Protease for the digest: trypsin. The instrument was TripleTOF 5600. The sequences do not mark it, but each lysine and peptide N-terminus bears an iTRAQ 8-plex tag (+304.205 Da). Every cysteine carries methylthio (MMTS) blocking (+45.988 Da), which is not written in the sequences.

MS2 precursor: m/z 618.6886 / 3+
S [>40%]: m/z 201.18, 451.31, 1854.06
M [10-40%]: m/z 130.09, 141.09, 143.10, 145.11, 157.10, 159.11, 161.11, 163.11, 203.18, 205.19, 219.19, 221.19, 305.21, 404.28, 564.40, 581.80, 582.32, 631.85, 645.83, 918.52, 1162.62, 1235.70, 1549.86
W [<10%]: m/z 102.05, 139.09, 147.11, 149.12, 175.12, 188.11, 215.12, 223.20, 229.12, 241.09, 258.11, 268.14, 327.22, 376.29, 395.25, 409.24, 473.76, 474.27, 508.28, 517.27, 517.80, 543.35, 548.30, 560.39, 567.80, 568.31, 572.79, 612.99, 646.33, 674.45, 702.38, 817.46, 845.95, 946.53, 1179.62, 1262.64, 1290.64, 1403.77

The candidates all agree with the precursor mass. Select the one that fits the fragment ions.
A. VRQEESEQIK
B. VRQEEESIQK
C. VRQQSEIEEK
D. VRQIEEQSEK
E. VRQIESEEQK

Option A. Tally of matched b and y ions: 13 for A, 9 for B, 4 for C, 4 for D and 4 for E.

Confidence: confident, 99%
Annotation: 451.31 [y1]; 564.40 [y2]; 404.28 [b1]; 560.39 [b2]; 409.24 [b4++]; 946.53 [b5]; 473.76 [b5++]; 517.27 [b6++]; 1162.62 [b7]; 581.80 [b7++]; 1290.64 [b8]; 645.83 [b8++]; 702.38 [b9++]; 674.45 [y3-H2O]; 543.35 [b2-NH3]; 508.28 [b6-H2O++]; 572.79 [b7-H2O++]; 376.29 [a1]; 1854.06 [precursor]; 102.05 [E immonium]; 305.21 [whole tag]